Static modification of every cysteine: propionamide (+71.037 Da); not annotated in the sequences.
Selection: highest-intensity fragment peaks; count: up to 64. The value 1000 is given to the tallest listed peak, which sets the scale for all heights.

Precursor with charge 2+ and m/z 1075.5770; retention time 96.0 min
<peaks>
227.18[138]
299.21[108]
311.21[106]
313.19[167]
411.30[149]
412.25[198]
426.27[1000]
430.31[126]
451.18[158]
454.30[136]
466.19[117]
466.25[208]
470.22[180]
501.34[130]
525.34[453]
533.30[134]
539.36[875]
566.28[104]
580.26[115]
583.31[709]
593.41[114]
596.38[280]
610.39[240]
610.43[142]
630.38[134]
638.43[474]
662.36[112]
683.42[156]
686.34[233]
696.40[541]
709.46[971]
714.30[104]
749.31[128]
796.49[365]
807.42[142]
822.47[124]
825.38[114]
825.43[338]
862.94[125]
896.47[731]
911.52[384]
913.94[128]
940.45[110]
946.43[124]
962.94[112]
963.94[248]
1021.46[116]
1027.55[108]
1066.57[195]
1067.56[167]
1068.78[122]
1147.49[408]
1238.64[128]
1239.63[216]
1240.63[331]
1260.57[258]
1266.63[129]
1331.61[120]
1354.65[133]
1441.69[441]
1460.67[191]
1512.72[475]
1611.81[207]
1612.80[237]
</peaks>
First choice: LIAQIVASDPDFYSEAILGK (firm)
Chemical formula: C99H156N22O31 | Calculated mass: 2149.1307 Da | Precursor mass error: +4.1 ppm | Intensity explained: 44% | Bonds covered: 10 of 19 | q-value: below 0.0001 | Source protein: Ubiquitin thioesterase OTU1 (YOD1, Q5VVQ6) | Residues: 185-204 | Organism: Homo sapiens | Measured neutral mass: 2149.139 Da
Peak assignments:
313.19 int. IAQ
412.25 int. AQIV
426.27 b(4)
430.31 y(4)
451.18 int. YSEA
501.34 y(5)
539.36 b(5)
610.43 a(6)
630.38 y(6)
638.43 b(6)
709.46 b(7)
796.49 b(8)
862.94 y(16)(2+)
911.52 b(9)
1027.55 y(9)
1066.57 precursor-H2O(2+)
1239.63 y(11)
1354.65 y(12)
1441.69 y(13)
1512.72 y(14)
1611.81 y(15)

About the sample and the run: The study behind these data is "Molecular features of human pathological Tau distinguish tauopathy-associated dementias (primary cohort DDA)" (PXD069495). Source organism: Homo sapiens. Recorded for this sample: material: cerebral cortex; clinical group: Alzheimer disease; extract: sarkosyl-insoluble fraction. Peptides were generated by digestion with trypsin. Acquisition was done on timsTOF Pro.